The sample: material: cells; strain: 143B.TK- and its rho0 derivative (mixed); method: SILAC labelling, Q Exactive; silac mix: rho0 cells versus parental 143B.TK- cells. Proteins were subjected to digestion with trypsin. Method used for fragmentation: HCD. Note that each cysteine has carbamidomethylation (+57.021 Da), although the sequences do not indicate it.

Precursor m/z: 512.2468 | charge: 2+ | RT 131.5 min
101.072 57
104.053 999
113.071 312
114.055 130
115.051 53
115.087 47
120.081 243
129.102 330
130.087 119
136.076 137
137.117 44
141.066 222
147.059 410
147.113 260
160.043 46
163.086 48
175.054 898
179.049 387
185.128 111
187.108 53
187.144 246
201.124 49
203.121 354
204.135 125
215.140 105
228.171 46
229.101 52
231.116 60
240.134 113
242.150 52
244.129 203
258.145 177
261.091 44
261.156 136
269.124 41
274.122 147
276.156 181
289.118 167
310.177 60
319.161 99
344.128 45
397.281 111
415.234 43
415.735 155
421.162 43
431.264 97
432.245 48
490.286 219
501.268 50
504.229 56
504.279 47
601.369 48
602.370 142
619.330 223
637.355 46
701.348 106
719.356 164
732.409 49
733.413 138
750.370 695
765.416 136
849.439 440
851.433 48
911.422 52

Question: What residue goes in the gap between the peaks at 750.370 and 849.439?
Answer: The observed gap, 99.069, agrees with the residue mass of valine (V), 99.068.

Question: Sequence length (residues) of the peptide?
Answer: It has 8 residues.

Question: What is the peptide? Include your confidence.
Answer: [Carbamyl]-MVMETIEK
ID confidence: 99%

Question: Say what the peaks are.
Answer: imm M 104.05 | y1-H2O 129.10 | y1-NH3 130.09 | a1 147.06 | y1 147.11 | b1 175.05 | internal-TI-CO 187.14 | internal-VM-CO 203.12 | internal-TI 215.14 | internal-VM 231.12 | y2-H2O 258.15 | internal-ME 261.09 | b2 274.12 | y2 276.16 | y4 490.29 | y5 619.33 | y6 750.37 | y7 849.44

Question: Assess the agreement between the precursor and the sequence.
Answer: The calculated m/z is 512.2461, so the error is +1.4 ppm.

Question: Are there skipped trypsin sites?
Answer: Zero missed sites.